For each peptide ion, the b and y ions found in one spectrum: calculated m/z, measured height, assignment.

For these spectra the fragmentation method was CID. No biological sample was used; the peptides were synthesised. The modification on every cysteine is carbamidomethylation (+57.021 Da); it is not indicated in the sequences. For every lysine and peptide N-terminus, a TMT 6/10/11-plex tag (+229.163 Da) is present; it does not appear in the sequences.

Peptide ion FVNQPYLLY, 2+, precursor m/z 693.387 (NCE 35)
295.17	333	y2
408.25	121	y3
476.31	121	b2
590.35	61	b3
668.37	363	y5
718.41	575	b4
910.47	61	y7
978.52	333	b6
1091.61	999	b7
1204.69	30	b8

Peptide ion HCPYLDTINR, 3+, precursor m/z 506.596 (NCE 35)
175.12	40	y1
264.13	80	b2^2+
289.16	40	y2
312.66	90	b3^2+
366.21	20	y6^2+
367.23	190	b1
394.19	999	b4^2+
402.25	90	y3
450.73	270	b5^2+
496.26	240	y8^2+
527.26	440	b2
558.77	40	b7^2+
576.28	190	y9^2+
615.31	10	b8^2+
618.32	699	y5
672.33	70	b9^2+
731.40	420	y6
787.38	80	b4
894.47	40	y7
900.46	10	b5
991.52	40	y8

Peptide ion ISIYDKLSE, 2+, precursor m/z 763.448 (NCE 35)
343.25	220	b1
430.29	190	b2
543.37	160	b3
589.86	440	b6^2+
646.40	609	b7^2+
689.92	340	b8^2+
705.43	999	y4
706.43	300	b4
820.46	180	y5
821.46	989	b5
983.52	310	y6
1096.61	130	y7
1183.64	519	y8

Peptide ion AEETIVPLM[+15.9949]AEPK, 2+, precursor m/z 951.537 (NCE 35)
301.21	10	b1
376.28	40	y1
430.25	60	b2
473.33	470	y2
559.29	80	b3
602.37	40	y3
660.34	130	b4
672.39	30	y10^2+
673.41	60	y4
736.92	10	y11^2+
773.42	390	b5
801.44	30	y12^2+
820.44	50	y5
872.49	999	b6
933.53	410	y6
969.55	10	b7
1030.58	589	y7
1082.63	50	b8
1129.65	170	y8
1229.66	40	b9
1242.73	50	y9
1300.70	30	b10
1343.78	40	y10
1429.74	210	b11
1472.82	40	y11
1526.80	20	b12
1601.87	10	y12

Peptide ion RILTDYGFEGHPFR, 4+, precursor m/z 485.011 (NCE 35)
175.12	70	y1
210.12	50	y3^2+
248.13	30	y6^3+
278.65	50	y4^2+
307.16	210	y5^2+
322.19	50	y2
357.25	70	b4^2+
370.51	10	y9^3+
371.69	10	y6^2+
386.27	20	b1
408.85	20	y10^3+
414.76	470	b5^2+
419.24	979	y3
445.22	20	y7^2+
473.73	130	y8^2+
496.29	20	b6^2+
499.36	20	b2
506.93	250	b11^3+
517.92	30	y13^3+
524.80	160	b7^2+
539.29	20	b12^3+
555.26	150	y9^2+
556.30	110	y4
588.31	60	b13^3+
598.34	300	b8^2+
612.44	10	b3
613.32	130	y5
662.86	659	b9^2+
691.37	999	b10^2+
742.36	20	y6
759.90	50	b11^2+
828.51	30	b5
1048.60	10	b7

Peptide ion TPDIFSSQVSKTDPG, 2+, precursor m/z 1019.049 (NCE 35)
331.22	10	b1
543.30	70	b3
656.38	10	b4
803.45	20	b5
824.97	30	b11^2+
833.46	20	y6
853.94	10	y14^2+
875.49	30	b12^2+
933.01	999	b13^2+
1204.64	20	b9
1234.65	10	y10
1381.72	10	y11
1494.80	30	y12
1706.88	30	y14

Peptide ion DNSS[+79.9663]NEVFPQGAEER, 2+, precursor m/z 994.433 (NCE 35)
304.16	30	y2
345.20	150	b1
433.20	30	y3
459.24	50	b2
467.22	10	y8^2+
504.24	30	y4
546.27	70	b3
561.26	100	y5
581.28	10	y10^2+
638.30	30	y11^2+
689.32	50	y6
713.27	30	b4
721.80	30	y12^2+
765.32	50	y13^2+
786.37	999	y7
822.34	60	y14^2+
827.31	80	b5
933.44	989	y8
956.36	310	b6
1032.51	210	y9
1055.42	300	b7
1161.55	90	y10
1202.49	430	b8
1275.60	260	y11
1299.55	20	b9
1427.60	70	b10
1442.59	30	y12
1484.63	30	b11
1529.63	40	y13
1555.66	30	b12
1643.67	100	y14
1684.71	40	b13
1813.75	70	b14

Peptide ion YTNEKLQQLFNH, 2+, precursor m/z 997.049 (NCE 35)
393.23	20	b1
417.19	10	y3
530.27	20	y4
604.36	10	b6^2+
608.32	10	b3
668.39	50	b7^2+
732.42	210	b8^2+
737.37	40	b4
788.96	200	b9^2+
800.94	10	y11^2+
862.49	180	b10^2+
899.47	20	y7
919.51	999	b11^2+
1094.62	50	b5
1207.71	60	b6
1256.73	30	y8
1335.77	70	b7
1463.83	60	b8
1576.91	50	b9
1600.86	20	y11
1723.98	40	b10
1838.02	30	b11

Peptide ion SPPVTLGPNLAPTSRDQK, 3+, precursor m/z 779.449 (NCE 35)
317.20	130	b1
376.28	30	y1
431.75	20	y5^2+
504.33	190	y2
530.80	70	y7^2+
566.32	40	y8^2+
610.38	60	b4
619.36	20	y3
622.86	30	y9^2+
711.42	70	b5
728.41	140	y11^2+
756.92	270	y12^2+
813.46	90	y13^2+
824.51	80	b6
859.49	20	b15^2+
863.99	140	y14^2+
881.53	110	b7
913.52	40	y15^2+
917.01	340	b16^2+
962.05	180	y16^2+
963.54	60	y6
981.04	40	b17^2+
1010.57	999	y17^2+
1060.59	140	y7
1092.63	140	b9
1131.63	50	y8
1205.71	10	b10
1244.72	10	y9
1276.75	30	b11
1455.81	10	y11
1512.83	20	y12

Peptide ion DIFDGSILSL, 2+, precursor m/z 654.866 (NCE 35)
219.13	120	y2
332.22	90	y3
345.20	20	b1
445.30	20	y4
458.28	40	b2
532.33	110	y5
589.36	999	y6
605.35	160	b3
704.38	50	y7
720.38	10	b4
777.40	30	b5
851.45	40	y8
864.43	50	b6
977.51	290	b7
1090.60	280	b8

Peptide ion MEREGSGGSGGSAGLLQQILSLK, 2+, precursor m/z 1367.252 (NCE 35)
489.36	250	y2
490.25	166	b2
576.39	527	y3
646.35	83	b3
689.48	444	y4
696.82	55	b13^2+
725.33	111	b14^2+
750.47	28	y12^2+
775.40	194	b4
781.88	83	b15^2+
802.56	250	y5
807.49	28	y14^2+
832.42	83	b5
838.42	166	b16^2+
879.52	83	y16^2+
902.45	278	b17^2+
919.45	111	b6
930.62	333	y6
951.55	28	y18^2+
966.48	527	b18^2+
976.47	166	b7
980.06	28	y19^2+
1023.02	416	b19^2+
1033.49	139	b8
1044.58	111	y20^2+
1058.68	278	y7
1079.56	361	b20^2+
1120.53	166	b9
1123.08	999	b21^2+
1171.76	416	y8
1177.55	194	b10
1179.62	361	b22^2+
1187.15	222	y22^2+
1234.57	333	b11
1284.85	250	y9
1321.60	472	b12
1341.87	389	y10
1392.64	166	b13
1412.90	166	y11
1449.66	139	b14
1499.94	111	y12
1556.96	166	y13
1562.74	333	b15
1613.98	166	y14
1675.83	361	b16
1701.01	111	y15
1758.03	83	y16
1803.89	278	b17
1815.05	111	y17
1902.09	55	y18
1931.94	194	b18
1959.11	166	y19

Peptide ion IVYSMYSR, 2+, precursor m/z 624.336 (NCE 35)
175.12	10	y1
262.15	30	y2
343.25	430	b1
403.68	10	y6^2+
425.21	50	y3
442.32	340	b2
556.25	90	y4
605.39	220	b3
643.29	170	y5
692.42	310	b4
806.35	589	y6
823.46	559	b5
905.42	999	y7
986.52	360	b6
1073.55	250	b7